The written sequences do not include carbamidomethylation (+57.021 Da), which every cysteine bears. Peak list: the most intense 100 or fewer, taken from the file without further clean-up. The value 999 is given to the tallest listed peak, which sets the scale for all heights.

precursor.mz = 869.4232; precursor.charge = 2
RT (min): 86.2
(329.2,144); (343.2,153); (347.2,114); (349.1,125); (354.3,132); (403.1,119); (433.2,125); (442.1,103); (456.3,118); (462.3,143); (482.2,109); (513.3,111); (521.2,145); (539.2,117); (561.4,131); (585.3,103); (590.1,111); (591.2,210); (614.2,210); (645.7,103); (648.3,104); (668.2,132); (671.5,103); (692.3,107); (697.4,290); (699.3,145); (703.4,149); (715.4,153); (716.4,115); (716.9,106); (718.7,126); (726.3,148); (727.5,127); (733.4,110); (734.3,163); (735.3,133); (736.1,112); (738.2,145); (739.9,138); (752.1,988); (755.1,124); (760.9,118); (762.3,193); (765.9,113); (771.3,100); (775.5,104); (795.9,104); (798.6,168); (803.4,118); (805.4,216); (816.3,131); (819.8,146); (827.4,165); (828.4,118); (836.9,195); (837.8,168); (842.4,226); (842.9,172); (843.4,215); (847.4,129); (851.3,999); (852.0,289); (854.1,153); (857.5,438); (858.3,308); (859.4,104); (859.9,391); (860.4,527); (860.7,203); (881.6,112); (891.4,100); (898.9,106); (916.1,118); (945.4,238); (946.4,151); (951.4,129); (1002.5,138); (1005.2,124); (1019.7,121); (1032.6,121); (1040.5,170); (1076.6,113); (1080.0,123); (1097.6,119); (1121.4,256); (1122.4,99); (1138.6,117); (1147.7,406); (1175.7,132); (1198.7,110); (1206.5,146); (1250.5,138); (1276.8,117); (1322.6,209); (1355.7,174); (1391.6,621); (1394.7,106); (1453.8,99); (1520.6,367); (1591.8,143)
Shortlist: {"VGLLSFVCRDEDEAK": 0.99}
Mods: only the fixed ones; Molecular formula: C74H120N20O26S; Precursor error: -4.9 ppm; Bond coverage: 8 of 14; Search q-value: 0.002; From protein: Aspartate aminotransferase (AB1Y20_003355, A0AB34JDE6); Protein's organism: Prymnesium parvum; Neutral mass: 1736.832 Da; Residues the ladder does not order: V1-L4, S5-F6, V7-R9
Labelled peaks: y3 = 347.2, y4 = 462.3, y5 = 591.2, y9 = 1121.4, y9²⁺ = 561.4, y11 = 1355.7, b9 = 1032.6, b10 = 1147.7, b11 = 1276.8, b12 = 1391.6, b13 = 1520.6, b14 = 1591.8, y10-H2O = 1250.5, p-H2O²⁺ = 860.4, y9+i = 1122.4

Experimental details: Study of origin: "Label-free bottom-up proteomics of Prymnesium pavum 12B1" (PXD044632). The sample was taken from Prymnesium parvum. Experimental condition: strain: 12B1; material: lyophilized cell pellet; extract: tryptic peptides (urea/SDS lysate). The protease here was trypsin. Fragmentation by CID; spectra measured on Orbitrap Fusion. Fragments were measured at unit resolution, so match them within 0.5 m/z.